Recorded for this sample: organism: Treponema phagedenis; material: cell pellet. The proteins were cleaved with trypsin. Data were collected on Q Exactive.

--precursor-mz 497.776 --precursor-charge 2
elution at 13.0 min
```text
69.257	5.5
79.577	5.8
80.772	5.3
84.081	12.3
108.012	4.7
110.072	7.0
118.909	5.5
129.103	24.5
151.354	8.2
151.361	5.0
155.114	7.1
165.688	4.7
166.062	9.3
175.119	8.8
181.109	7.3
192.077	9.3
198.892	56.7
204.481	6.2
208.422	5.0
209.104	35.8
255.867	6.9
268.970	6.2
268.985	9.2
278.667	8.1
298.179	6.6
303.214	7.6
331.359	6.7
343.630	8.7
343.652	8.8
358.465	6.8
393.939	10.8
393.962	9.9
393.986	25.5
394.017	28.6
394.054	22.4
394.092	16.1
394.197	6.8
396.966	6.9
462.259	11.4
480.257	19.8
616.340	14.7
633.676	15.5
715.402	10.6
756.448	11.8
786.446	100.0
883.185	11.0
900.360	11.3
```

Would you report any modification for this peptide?
Nope.

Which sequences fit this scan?
AHGISPEKR, high, 99%

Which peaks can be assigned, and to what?
84.081: imm K-NH3, 110.072: imm H, 175.119: y1, 181.109: a2, 209.104: b2, 298.179: internal ISP, 303.214: y2, 462.259: y8++, 616.340: y5, 786.446: y7

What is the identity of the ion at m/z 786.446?
Identity of m/z 786.446: y7 - the last 7 residues (GISPEKR), charge 1+.

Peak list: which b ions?
b2.